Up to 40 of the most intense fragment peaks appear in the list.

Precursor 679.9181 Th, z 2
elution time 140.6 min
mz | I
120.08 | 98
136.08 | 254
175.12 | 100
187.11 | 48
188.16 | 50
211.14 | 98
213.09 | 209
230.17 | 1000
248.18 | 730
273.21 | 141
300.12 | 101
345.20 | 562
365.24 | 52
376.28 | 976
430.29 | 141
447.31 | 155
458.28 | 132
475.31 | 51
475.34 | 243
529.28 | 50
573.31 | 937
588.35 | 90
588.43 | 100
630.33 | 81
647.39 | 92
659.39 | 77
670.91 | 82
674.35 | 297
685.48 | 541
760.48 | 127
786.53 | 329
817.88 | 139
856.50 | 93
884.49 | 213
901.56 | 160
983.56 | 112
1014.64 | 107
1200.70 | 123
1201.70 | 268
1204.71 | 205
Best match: [+229.1629]-DIDTPLVK[+229.1629], 99%
PTMs: a TMT 6/10/11-plex tag on the N-terminus and a TMT 6/10/11-plex tag on K8
Molecular formula: C56[13C]8H109N11[15N]2O18
Precursor mass error: -0.5 ppm
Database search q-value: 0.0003
Source protein: Phosphatidate phosphatase LPIN2 (LPIN2, Q92539)
Position in protein: 117-124
Protein's organism: Homo sapiens
Neutral mass: 1357.822 Da
Peak identities: 211.14 int PL | 230.17 intact tag | 345.20 b1 | 376.28 y1 | 430.29 a2 | 458.28 b2 | 475.34 y2 | 573.31 b3 | 588.43 y3 | 670.91 p-H2O^2 | 674.35 b4 | 685.48 y4 | 786.53 y5 | 856.50 a6 | 884.49 b6 | 901.56 y6 | 983.56 b7 | 1014.64 y7

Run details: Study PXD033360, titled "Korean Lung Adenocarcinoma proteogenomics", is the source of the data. Material from Homo sapiens was analysed. The sample: material: lung tissue; clinical group: never-smoker lung adenocarcinoma without EGFR or ALK alteration; extract: tryptic peptides, high-pH reversed-phase fraction, global proteome; fraction: 14. The sample was digested using trypsin. Note that the data were acquired on Q Exactive with HCD fragmentation.